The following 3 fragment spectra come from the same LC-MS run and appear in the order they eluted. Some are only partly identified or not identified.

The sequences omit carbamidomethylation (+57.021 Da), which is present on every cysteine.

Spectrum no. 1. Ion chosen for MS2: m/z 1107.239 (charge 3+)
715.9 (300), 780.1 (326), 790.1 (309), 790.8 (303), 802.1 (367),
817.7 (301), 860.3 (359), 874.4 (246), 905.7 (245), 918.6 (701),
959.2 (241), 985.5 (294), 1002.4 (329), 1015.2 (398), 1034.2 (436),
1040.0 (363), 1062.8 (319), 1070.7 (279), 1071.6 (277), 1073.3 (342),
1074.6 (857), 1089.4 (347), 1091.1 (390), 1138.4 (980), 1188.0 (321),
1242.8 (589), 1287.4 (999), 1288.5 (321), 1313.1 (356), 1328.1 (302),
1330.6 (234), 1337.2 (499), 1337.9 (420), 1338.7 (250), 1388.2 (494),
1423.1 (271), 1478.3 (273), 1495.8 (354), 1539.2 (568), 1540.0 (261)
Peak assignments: 715.9 (y13^2 or b21^3), 874.4 (b8), 1073.3 (b21^2), 1188.0 (y23^2), 1330.6 (b13), 1337.2 (y26^2), 1495.8 (y29^2), 1539.2 (y30^2)
Peptide: KISTSEEVAQVGTISAN[+0.9840]GDKQVGLDIAEAMQK selected as M+1
Match confidence: 65%
Next best: KISTSEEVAQ[+0.9840]VGTISANGDKQVGLDIAEAMQK selected as M+1 - 5%; something else - 30%

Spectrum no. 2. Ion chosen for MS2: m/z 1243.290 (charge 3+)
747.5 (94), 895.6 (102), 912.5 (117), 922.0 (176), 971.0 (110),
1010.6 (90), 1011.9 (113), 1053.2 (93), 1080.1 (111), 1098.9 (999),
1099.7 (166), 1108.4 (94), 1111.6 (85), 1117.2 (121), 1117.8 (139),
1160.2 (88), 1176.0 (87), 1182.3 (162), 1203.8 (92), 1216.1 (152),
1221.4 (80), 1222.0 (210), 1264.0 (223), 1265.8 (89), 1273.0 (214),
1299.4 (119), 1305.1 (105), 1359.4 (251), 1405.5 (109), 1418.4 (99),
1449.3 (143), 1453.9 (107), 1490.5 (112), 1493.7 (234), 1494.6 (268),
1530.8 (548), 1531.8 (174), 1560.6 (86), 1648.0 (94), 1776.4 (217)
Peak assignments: 747.5 (y13^2), 971.0 (y17^2), 1010.6 (y8), 1053.2 (b21^2), 1098.9 (y20^2), 1117.2 (b22^2), 1160.2 (y33^3), 1182.3 (y10), 1216.1 (b24^2), 1273.0 (b25^2), 1453.9 (y27^2), 1493.7 (y13), 1530.8 (b15), 1531.8 (b15 13C), 1648.0 (b32^2), 1776.4 (b34^2)
Peptide: FTQAGSEVSALLGRIPSAVGYQPTLATDM[+15.9949]GQMQER selected as M+2
Match confidence: 45%
Next best: FTQAGSEVSALLGRIPSAVGYQPTLATDMGQM[+15.9949]QER selected as M+2 - 40%
Taxon: Rhizobium leguminosarum

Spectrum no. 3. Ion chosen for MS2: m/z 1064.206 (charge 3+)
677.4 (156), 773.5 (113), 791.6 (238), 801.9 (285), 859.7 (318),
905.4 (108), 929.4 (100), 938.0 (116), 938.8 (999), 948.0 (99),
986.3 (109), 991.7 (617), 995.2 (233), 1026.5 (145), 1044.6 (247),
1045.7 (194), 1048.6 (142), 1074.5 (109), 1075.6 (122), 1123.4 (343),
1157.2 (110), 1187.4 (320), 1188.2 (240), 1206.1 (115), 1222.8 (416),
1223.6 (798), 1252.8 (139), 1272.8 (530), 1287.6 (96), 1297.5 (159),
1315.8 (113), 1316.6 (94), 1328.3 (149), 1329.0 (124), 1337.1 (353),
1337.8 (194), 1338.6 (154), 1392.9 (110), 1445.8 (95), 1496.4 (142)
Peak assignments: 677.4 (y6), 801.9 (y15^2), 859.7 (y16^2), 905.4 (y8), 938.8 (y18^2), 995.2 (y19^2), 1026.5 (b10-18 or y30^3), 1044.6 (b10), 1075.6 (y10), 1123.4 (y22^2), 1187.4 (y23^2), 1223.6 (y24^2), 1272.8 (y25^2), 1315.8 (b13), 1316.6 (b13 13C), 1328.3 (y26-18^2), 1337.1 (y26^2)
Peptide: ISTSEEVAQVGTISAN[+0.9840]GDKQVGLDIAEAMQK
Match confidence: 95%
Next best: -
Molecular formula: C133H224N36O52S; Matched intensity: 57%

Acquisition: Bacteroid proteomes of near isogenic Rhizobium leguminosarum strains were compared between pea nodules (bv. viciae A34) and common bean nodules (bv. phaseoli 4292). Absolute protein abundance was measured with a Hi3 spike-in standard, using three biological replicates each run three times. Recorded for this sample: material: root nodule bacteroids. Proteins were digested with trypsin. Precursors were fragmented using CID; instrument: LTQ Orbitrap. Low-resolution MS/MS; allow 0.5 m/z on fragment masses.